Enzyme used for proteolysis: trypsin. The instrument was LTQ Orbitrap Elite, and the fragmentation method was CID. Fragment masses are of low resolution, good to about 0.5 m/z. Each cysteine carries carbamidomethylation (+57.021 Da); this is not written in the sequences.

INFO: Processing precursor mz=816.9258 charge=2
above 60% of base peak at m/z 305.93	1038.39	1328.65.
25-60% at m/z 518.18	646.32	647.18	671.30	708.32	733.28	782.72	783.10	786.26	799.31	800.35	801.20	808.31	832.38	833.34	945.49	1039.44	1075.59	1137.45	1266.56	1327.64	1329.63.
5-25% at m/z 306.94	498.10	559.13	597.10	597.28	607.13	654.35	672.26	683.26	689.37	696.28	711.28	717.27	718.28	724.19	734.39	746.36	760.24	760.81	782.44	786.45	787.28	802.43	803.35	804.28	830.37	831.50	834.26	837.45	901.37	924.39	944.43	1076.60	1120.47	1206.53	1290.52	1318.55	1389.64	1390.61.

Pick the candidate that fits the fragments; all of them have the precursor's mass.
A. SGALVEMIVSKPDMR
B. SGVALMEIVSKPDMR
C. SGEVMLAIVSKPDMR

It's B: SGVALMEIVSKPDMR.

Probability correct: 0.99
Ion assignments: {"y2+": 305.93, "y4+": 518.18, "b6+": 559.13, "y5+": 646.32, "y6+": 733.28, "y6+ isotope": 734.39, "precursor-H2O++": 808.31, "y7+": 832.38, "y8+": 945.49, "y11+": 1318.55, "b13+": 1327.64, "y12+": 1389.64, "y12+ isotope": 1390.61}